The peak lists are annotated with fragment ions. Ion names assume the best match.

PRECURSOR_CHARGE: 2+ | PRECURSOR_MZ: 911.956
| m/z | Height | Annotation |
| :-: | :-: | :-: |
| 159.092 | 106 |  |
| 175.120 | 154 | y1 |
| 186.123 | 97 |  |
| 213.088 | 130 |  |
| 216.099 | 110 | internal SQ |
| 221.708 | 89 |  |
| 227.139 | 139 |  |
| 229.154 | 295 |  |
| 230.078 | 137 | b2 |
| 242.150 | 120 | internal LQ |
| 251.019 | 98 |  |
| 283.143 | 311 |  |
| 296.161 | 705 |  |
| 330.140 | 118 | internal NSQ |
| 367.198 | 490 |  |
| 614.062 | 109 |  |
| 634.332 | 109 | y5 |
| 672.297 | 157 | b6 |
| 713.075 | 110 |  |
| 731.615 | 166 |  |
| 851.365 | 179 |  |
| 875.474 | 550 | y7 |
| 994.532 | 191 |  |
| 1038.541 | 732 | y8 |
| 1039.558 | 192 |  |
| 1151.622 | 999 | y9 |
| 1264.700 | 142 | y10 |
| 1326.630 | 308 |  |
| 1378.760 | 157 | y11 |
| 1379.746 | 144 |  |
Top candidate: DNSQNILYLQMNTLR 99%
Modifications: none | Cleavages seen: 8 of 14 | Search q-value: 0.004 | Order taken from the database: D1-N2, S3-Q4, L9-Q10, M11-L14

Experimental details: The study's record names Homo sapiens and Mus musculus. Conditions of this sample: material: testis lysate; treatment: control IgG pull-down. Digestion of the proteins employed trypsin. Measurements were performed with Orbitrap Fusion Lumos as the instrument. The software merged each recognised isotope cluster into one peak at charge 1.